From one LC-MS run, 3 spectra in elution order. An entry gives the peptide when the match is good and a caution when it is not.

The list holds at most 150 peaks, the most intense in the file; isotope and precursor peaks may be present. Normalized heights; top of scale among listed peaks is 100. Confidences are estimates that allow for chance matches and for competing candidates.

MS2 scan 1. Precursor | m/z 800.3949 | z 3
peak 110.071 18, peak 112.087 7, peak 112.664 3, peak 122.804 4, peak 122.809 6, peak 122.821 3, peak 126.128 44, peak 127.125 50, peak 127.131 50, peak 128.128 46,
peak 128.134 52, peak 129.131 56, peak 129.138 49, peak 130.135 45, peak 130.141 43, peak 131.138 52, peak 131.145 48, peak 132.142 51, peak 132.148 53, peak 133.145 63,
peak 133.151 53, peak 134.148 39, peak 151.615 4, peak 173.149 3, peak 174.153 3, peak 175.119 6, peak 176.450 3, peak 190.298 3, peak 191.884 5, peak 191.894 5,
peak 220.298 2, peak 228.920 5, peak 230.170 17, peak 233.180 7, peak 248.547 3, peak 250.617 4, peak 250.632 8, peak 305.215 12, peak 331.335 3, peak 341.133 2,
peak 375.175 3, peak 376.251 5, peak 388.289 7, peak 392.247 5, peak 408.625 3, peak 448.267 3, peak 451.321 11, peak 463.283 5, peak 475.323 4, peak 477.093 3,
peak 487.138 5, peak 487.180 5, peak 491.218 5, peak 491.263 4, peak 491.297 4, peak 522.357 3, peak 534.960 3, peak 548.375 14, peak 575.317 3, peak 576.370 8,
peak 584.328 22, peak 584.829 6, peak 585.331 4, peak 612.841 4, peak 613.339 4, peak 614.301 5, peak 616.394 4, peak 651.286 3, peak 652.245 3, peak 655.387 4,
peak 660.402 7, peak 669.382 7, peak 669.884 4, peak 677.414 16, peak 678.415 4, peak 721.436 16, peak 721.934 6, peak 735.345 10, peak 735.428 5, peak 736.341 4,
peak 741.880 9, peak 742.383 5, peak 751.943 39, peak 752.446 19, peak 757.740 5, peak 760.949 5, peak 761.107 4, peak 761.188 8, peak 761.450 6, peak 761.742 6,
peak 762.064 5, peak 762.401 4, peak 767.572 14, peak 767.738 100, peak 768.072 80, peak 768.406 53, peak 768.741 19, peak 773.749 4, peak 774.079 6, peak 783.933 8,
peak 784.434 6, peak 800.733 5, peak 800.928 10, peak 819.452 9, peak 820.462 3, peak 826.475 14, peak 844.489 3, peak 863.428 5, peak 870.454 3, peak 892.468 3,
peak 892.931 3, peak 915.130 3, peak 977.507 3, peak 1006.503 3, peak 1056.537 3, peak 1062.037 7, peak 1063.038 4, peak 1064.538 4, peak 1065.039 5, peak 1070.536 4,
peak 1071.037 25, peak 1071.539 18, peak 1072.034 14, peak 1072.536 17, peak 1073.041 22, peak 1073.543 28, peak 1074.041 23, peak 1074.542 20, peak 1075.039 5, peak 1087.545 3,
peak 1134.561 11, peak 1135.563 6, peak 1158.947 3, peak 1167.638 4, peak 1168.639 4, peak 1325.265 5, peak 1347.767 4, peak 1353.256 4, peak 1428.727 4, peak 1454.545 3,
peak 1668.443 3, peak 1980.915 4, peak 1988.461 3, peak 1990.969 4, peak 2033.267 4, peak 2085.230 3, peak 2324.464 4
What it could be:
* [TMTpro]-SALQDEADK[TMTpro]PYSS[Phospho]GSR: very low
* [TMTpro]-SALQDEADK[TMTpro]PYS[Phospho]SGSR: very low
* [TMTpro]-SALQDEADK[TMTpro]PYSSGS[Phospho]R: very low
Peak identities for the first candidate:
* 112.09 = R-NH3 immonium
* 126.13 = reporter ion
* 127.13 = reporter ion
* 127.13 = reporter ion
* 128.13 = reporter ion
* 128.13 = reporter ion
* 129.13 = reporter ion
* 129.14 = reporter ion
* 130.14 = reporter ion
* 130.14 = reporter ion
* 131.14 = reporter ion
* 131.15 = reporter ion
* 132.14 = reporter ion
* 132.15 = reporter ion
* 133.15 = reporter ion
* 133.15 = reporter ion
* 134.15 = reporter ion
* 175.12 = y1
* 305.22 = cleaved tag
* 392.25 = b1
* 463.28 = b2
* 548.38 = a3
* 576.37 = b3
* 584.33 = y8-H3PO4(2+)
* 584.83 = y8-H3PO4(2+)+i
* 585.33 = y8-H3PO4(2+)+2i
* 735.35 = y7-H3PO4
* 741.88 = y11-H3PO4(2+)
* 742.38 = y11-H3PO4(2+)+i
* 767.74 = precursor-H3PO4(3+)
* 768.07 = precursor-H3PO4(3+)+i
* 768.41 = precursor-H3PO4(3+)+2i
* 768.74 = precursor-H3PO4(3+)+3i
* 783.93 = b9(2+)
* 784.43 = b9(2+)+i
* 819.45 = b5
* 820.46 = b5+i
* 863.43 = y13-H3PO4(2+)
* 1134.56 = b8
* 1135.56 = b8+i
* 1167.64 = y8-H3PO4
* 1168.64 = y8-H3PO4+i

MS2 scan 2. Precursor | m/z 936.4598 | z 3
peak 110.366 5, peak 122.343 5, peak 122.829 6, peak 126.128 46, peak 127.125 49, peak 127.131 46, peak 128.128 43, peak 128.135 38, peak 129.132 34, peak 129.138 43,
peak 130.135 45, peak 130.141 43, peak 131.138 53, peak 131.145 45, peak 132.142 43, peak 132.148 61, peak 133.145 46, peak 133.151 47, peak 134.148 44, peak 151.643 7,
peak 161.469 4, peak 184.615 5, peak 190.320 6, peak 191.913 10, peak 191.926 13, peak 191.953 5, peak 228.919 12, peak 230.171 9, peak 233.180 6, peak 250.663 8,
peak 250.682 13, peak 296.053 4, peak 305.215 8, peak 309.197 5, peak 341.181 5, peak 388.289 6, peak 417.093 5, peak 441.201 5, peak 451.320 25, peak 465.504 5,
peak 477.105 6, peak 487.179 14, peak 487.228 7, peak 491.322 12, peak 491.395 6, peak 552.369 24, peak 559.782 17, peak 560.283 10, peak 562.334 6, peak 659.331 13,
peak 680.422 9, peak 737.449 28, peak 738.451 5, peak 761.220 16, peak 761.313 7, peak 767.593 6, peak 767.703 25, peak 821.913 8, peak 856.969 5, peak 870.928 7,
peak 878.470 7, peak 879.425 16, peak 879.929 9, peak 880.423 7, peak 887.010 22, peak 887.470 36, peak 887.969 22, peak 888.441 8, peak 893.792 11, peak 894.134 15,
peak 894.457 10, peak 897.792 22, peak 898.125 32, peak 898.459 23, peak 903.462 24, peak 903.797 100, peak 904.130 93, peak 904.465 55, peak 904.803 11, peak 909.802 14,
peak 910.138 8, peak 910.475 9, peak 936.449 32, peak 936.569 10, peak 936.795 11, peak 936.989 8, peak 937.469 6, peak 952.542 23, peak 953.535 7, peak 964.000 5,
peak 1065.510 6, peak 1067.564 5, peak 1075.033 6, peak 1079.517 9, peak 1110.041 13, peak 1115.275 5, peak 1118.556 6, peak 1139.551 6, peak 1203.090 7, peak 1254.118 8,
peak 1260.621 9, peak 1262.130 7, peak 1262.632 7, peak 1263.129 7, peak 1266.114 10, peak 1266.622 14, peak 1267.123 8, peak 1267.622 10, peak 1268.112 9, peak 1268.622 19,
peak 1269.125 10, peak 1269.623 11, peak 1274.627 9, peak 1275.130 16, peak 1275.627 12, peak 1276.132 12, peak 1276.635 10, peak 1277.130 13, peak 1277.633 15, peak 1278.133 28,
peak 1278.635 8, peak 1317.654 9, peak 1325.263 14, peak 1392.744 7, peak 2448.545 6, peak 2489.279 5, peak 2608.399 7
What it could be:
* [TMTpro]-WAS[Phospho]SREDAGAPVEDSQGQTK[TMTpro]: low
* [TMTpro]-WASS[Phospho]REDAGAPVEDSQGQTK[TMTpro]: low
Peak identities for the first candidate:
* 126.13 = reporter ion
* 127.13 = reporter ion
* 127.13 = reporter ion
* 128.13 = reporter ion
* 128.14 = reporter ion
* 129.13 = reporter ion
* 129.14 = reporter ion
* 130.14 = reporter ion
* 130.14 = reporter ion
* 131.14 = reporter ion
* 131.15 = reporter ion
* 132.14 = reporter ion
* 132.15 = reporter ion
* 133.15 = reporter ion
* 133.15 = reporter ion
* 134.15 = reporter ion
* 305.22 = cleaved tag
* 441.20 = internal-PVED
* 451.32 = y1
* 552.37 = y2
* 559.78 = b7-H3PO4(2+)
* 560.28 = b7-H3PO4(2+)+i
* 562.33 = b2
* 659.33 = b10-H3PO4(2+)
* 680.42 = y3
* 737.45 = y4
* 738.45 = y4+i
* 821.91 = b13-H3PO4(2+)
* 879.43 = b14-H3PO4(2+)
* 879.93 = b14-H3PO4(2+)+i
* 880.42 = b14-H3PO4(2+)+2i
* 903.80 = precursor-H3PO4(3+)
* 904.13 = precursor-H3PO4(3+)+i
* 904.47 = precursor-H3PO4(3+)+2i
* 904.80 = precursor-H3PO4(3+)+3i
* 952.54 = y6
* 1067.56 = y7
* 1079.52 = b18-H3PO4(2+)
* 1110.04 = y19-H3PO4(2+)
* 1118.56 = b7-H3PO4
* 1317.65 = b10-H3PO4
* 1392.74 = y10

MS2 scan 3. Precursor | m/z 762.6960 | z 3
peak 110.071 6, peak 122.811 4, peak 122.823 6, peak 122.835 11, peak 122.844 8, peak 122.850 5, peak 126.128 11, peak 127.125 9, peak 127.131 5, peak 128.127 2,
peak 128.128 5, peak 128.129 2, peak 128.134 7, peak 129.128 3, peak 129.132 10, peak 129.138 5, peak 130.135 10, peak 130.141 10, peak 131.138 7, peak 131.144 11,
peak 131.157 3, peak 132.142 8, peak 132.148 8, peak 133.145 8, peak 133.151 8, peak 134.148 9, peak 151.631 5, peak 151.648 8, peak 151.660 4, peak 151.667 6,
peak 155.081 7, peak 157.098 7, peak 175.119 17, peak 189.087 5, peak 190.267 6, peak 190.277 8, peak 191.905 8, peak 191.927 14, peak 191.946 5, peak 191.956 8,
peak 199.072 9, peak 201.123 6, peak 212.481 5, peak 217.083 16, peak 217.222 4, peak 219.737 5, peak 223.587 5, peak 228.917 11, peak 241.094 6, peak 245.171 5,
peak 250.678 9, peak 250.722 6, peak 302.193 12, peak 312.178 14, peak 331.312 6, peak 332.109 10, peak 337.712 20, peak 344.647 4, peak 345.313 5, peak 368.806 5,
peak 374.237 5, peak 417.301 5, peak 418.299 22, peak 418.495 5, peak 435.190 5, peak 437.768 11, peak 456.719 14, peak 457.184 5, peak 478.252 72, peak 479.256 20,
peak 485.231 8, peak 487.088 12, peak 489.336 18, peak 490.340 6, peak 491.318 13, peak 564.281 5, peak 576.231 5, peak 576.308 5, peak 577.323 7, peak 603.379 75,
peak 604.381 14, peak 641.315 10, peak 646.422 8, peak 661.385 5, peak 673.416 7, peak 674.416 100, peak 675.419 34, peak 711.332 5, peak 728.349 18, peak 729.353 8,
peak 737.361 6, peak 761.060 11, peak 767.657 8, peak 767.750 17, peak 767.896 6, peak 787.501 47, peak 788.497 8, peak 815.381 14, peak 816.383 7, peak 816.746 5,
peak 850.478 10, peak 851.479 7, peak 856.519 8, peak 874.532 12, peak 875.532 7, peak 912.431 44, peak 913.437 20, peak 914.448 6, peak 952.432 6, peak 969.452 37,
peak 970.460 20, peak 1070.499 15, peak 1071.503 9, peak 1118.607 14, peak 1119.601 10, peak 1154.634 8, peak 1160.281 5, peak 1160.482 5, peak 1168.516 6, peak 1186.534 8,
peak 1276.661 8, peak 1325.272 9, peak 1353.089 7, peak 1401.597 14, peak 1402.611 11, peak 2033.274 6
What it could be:
* [TMTpro]-LANALSEDTGPSSYPS[Phospho]HR: high
Peak identities:
* 110.07 = H immonium
* 126.13 = reporter ion
* 127.13 = reporter ion
* 127.13 = reporter ion
* 128.13 = reporter ion
* 128.13 = reporter ion
* 128.13 = reporter ion
* 128.13 = reporter ion
* 129.13 = reporter ion
* 129.13 = reporter ion
* 129.14 = reporter ion
* 130.14 = reporter ion
* 130.14 = reporter ion
* 131.14 = reporter ion
* 131.14 = reporter ion
* 132.14 = reporter ion
* 132.15 = reporter ion
* 133.15 = reporter ion
* 133.15 = reporter ion
* 134.15 = reporter ion
* 155.08 = internal-GP
* 175.12 = y1
* 189.09 = internal-SE-CO
* 199.07 = internal-SE-H2O
* 201.12 = internal-LS
* 217.08 = internal-SE
* 312.18 = y2
* 332.11 = internal-SED
* 418.30 = b1
* 435.19 = internal-PSSY
* 456.72 = y8-H3PO4(2+)
* 457.18 = y7(2+)
* 478.25 = y4-H3PO4
* 479.26 = y4-H3PO4+i
* 485.23 = y9-H3PO4(2+)
* 489.34 = b2
* 490.34 = b2+i
* 576.23 = y4
* 603.38 = b3
* 604.38 = b3+i
* 641.32 = y5-H3PO4
* 646.42 = a4
* 674.42 = b4
* 675.42 = b4+i
* 728.35 = y6-H3PO4
* 729.35 = y6-H3PO4+i
* 787.50 = b5
* 815.38 = y7-H3PO4
* 816.38 = y7-H3PO4+i
* 856.52 = b6-H2O
* 874.53 = b6
* 875.53 = b6+i
* 912.43 = y8-H3PO4
* 913.44 = y8-H3PO4+i
* 914.45 = y8-H3PO4+2i
* 969.45 = y9-H3PO4
* 970.46 = y9-H3PO4+i
* 1070.50 = y10-H3PO4
* 1071.50 = y10-H3PO4+i
* 1118.61 = b8
* 1119.60 = b8+i
* 1276.66 = b10
* 1401.60 = y13-H3PO4
* 1402.61 = y13-H3PO4+i

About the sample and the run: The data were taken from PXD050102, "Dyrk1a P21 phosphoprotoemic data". Organism(s): Mus musculus. Conditions of this sample: material: whole brain; time: postnatal day 21; extract: phosphopeptide immunoaffinity enrichment. Cleaved with trypsin. Instrument and fragmentation method: Orbitrap Fusion, HCD.